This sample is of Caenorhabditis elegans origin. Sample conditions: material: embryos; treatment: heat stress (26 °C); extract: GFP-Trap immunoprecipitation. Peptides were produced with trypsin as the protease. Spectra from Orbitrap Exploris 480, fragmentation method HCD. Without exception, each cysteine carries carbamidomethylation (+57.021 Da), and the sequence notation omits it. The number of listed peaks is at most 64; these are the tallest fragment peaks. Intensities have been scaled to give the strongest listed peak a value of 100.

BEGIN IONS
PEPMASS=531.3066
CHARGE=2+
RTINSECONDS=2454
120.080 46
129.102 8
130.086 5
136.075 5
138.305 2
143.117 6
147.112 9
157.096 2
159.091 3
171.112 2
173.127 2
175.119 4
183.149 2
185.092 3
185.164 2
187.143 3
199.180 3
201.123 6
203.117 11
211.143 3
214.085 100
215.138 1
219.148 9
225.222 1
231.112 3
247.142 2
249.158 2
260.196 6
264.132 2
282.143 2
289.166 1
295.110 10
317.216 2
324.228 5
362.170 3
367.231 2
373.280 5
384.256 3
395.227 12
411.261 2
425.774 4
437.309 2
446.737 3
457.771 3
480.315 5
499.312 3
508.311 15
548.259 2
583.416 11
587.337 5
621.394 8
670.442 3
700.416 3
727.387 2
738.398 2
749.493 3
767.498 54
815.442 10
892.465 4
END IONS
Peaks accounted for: {"147.112": "y1 +K", "260.196": "y2 +I", "373.280": "y3 +I", "583.416": "y5 +PI", "670.442": "y6 +S", "767.498": "y7 +P", "384.256": "y7^2+", "457.771": "y8^2+ +M(ox)", "295.110": "b2 +FM(ox)", "129.102": "y1-H2O", "130.086": "y1-NH3", "749.493": "y7-H2O", "425.774": "y8-CH4SO^2+", "231.112": "b2-CH4SO", "264.132": "int PSP-H2O", "282.143": "int PSP", "324.228": "int PII", "395.227": "int PSPI", "411.261": "int SPII", "437.309": "int PIII", "508.311": "int PSPII", "621.394": "int PSPIII", "120.080": "immonium F"}
Sequence: FM(ox)PSPIIIK
ID confidence: 0.99
Other possibilities: -
Modified residues: oxidation on M2
Formula: C51H84N10O12S
Calculated monoisotopic mass: 1060.5991 Da
Share of listed intensity explained: 50%
Bonds covered: 7 of 8
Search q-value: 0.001
Neutral mass: 1060.599 Da
Residues whose order the peaks leave open: P5-I6